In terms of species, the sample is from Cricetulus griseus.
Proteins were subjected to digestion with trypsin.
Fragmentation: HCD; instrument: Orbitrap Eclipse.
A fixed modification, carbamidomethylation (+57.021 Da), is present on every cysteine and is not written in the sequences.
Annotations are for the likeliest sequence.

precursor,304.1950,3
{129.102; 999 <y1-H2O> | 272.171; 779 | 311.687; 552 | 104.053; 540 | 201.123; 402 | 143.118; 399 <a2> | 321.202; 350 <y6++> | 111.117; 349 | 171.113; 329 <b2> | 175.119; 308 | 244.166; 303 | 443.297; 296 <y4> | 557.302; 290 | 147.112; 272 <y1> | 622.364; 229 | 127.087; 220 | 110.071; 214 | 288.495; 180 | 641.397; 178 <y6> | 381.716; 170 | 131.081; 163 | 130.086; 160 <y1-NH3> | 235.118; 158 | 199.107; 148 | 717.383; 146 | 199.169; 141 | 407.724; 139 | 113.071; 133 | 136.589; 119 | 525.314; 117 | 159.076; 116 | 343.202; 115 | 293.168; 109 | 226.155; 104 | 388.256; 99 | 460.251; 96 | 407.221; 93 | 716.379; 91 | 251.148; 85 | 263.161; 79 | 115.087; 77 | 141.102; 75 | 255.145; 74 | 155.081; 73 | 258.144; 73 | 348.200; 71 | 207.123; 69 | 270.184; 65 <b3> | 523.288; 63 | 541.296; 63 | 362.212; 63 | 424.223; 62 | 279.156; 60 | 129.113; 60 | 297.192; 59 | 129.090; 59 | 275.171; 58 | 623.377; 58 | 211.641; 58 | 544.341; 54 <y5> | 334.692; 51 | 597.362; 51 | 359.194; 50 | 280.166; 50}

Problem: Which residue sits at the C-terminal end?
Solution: K, that is, lysine.

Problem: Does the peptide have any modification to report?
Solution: Modifications to report: none.

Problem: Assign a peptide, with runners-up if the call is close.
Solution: VAVPTPAKK
Estimated confidence: 0.99

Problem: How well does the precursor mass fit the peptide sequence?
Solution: Calculation gives m/z 304.1955, hence an error of -1.7 ppm.

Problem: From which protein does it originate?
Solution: Nucleolin (Ncl, A0A8C2QPD9), residues 72 to 80; number of other genes with the same peptide: 4.

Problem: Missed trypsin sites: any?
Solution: Missed cleavage count: 1; located after K8.

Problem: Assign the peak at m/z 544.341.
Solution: The peak at m/z 544.341 belongs to y5, i.e. the last 5 residues (TPAKK), charge 1+.